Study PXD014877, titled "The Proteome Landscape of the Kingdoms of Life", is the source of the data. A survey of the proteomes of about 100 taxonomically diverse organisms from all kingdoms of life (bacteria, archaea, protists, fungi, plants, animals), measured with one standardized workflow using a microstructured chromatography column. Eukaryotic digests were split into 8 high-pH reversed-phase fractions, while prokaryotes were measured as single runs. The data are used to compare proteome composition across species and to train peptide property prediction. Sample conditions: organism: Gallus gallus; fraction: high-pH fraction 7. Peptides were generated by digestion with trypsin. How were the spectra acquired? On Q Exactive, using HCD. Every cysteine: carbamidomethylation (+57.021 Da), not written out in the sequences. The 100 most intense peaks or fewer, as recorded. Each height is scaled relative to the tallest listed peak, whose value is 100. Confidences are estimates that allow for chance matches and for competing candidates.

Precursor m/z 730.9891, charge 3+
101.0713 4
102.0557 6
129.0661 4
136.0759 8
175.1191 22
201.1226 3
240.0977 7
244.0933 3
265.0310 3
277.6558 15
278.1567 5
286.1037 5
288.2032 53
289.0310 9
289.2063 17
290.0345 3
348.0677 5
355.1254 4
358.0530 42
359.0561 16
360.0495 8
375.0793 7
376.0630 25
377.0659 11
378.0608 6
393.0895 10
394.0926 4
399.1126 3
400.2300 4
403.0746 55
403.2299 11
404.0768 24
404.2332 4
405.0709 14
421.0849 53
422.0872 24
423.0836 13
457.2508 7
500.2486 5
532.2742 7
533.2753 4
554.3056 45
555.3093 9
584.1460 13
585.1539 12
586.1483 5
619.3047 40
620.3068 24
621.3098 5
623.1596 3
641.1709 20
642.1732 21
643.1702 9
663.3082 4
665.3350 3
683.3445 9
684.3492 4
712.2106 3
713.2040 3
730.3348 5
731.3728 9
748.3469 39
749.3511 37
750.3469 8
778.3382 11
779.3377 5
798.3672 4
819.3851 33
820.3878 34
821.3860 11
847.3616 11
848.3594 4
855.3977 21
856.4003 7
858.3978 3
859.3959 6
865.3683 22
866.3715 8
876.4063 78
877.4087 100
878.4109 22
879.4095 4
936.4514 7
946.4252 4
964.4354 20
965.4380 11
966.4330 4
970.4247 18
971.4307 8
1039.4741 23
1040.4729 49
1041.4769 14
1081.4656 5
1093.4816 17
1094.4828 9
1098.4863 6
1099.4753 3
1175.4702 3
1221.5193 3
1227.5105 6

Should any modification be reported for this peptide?
No reportable modification.

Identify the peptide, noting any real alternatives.
VREDYDSVEQDGDEPGPQR
Conf.: high

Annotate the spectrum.
y5 = 554.31, b7 = 865.37, y1 = 175.12, y8 = 855.40, b8 = 964.44, y9 = 970.42, b9 = 1093.48, y5²⁺ = 277.66, b7-H2O = 847.36, b8 iso1 = 965.44, b6 = 778.34, y6 = 683.34, b9 iso1 = 1094.48, y5 iso1 = 555.31, b7 iso1 = 866.37, y9 iso1 = 971.43, immonium Y = 136.08, a6 = 750.35, y8 iso1 = 856.40, y4 = 457.25, y10 = 1098.49, y11 = 1227.51, immonium E = 102.06, y5²⁺ iso1 = 278.16, b4 = 500.25, y10-NH3 = 1081.47, b6 iso1 = 779.34, y6 iso1 = 684.35, y7 = 798.37, y3 = 400.23, b8 iso2 = 966.43, b7-H2O iso1 = 848.36, b5 = 663.31, b8-H2O = 946.43, immonium Q = 101.07, y6-H2O = 665.34